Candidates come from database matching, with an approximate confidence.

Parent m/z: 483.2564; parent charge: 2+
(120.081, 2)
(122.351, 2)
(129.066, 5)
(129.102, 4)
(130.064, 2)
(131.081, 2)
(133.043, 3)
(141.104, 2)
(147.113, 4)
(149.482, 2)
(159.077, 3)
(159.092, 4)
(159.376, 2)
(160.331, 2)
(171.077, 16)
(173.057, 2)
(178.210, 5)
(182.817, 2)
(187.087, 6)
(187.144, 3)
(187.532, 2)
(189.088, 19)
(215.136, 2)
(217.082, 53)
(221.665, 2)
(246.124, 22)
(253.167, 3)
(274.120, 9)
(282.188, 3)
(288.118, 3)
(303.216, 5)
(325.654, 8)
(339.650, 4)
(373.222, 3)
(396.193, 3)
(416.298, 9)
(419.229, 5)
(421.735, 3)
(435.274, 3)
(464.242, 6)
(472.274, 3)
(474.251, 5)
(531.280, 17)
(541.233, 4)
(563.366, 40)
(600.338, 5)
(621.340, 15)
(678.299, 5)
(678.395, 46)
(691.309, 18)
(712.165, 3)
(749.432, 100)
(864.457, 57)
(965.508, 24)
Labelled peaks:
| m/z | ion |
|---|---|
| 147.11 | y1 +K |
| 303.22 | y2 +R |
| 416.30 | y3 +I |
| 563.37 | y4 +F |
| 282.19 | y4++ |
| 678.40 | y5 +D |
| 749.43 | y6 +A |
| 864.46 | y7 +D |
| 217.08 | b2 +TD |
| 288.12 | b3 +A |
| 129.10 | y1-H2O |
| 189.09 | a2 |
| 474.25 | precursor-H2O++ |
| 965.51 | precursor |
| 120.08 | F immonium |
Possible peptides:
  TDADFIRK [99%]
Formula: C42H68N12O14
Calculated monoisotopic mass: 964.4978 Da
Explained intensity: 64%
Bonds covered: 7 of 7
Taxon: Trichoplusia ni
Precursor neutral mass: 964.498 Da
Residues whose order the peaks leave open: none

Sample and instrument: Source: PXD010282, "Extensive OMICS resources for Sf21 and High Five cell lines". Species in the dataset: Spodoptera frugiperda and Trichoplusia ni. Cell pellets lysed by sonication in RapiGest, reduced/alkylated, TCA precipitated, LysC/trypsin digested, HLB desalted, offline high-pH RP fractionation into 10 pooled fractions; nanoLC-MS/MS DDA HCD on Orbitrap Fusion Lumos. enzyme=trypsin. Note that fragments of known charge are reported as if singly charged.